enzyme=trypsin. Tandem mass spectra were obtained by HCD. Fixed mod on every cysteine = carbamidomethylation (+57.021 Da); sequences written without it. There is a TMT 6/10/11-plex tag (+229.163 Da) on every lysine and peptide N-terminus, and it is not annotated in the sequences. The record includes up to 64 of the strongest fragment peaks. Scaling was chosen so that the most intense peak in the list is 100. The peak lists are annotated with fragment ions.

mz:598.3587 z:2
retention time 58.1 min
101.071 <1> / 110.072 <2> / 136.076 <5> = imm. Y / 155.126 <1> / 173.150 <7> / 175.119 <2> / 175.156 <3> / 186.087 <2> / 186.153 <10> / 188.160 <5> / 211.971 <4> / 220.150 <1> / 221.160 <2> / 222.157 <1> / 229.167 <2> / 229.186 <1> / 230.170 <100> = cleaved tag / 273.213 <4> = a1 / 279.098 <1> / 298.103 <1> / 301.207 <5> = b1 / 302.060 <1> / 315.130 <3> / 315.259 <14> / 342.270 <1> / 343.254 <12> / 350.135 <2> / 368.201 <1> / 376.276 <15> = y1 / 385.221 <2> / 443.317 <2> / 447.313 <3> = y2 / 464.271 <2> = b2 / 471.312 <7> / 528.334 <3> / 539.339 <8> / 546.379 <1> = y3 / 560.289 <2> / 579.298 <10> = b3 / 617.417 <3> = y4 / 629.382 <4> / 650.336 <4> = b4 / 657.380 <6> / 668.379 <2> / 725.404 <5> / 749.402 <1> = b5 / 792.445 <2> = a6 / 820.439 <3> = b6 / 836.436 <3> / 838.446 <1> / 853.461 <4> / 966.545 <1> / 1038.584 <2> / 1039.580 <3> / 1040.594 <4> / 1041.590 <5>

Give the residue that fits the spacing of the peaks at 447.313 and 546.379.
The difference is 99.066, which corresponds to valine (V), residue mass 99.068.

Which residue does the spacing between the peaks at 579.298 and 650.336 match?
They sit 71.038 apart, and that matches alanine (A) (residue mass 71.037).

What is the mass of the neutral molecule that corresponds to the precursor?
Taking the proton mass 1.00728 off the m/z and then multiplying by 2 gives 1194.703 Da.

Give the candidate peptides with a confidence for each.
AYDAVAK
Confidence: 98%

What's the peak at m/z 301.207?
At m/z 301.207 the ion is b1, which denotes the first residue (A), charge 1+.

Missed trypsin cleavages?
The peptide contains none.

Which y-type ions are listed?
y1, y2, y3 and y4.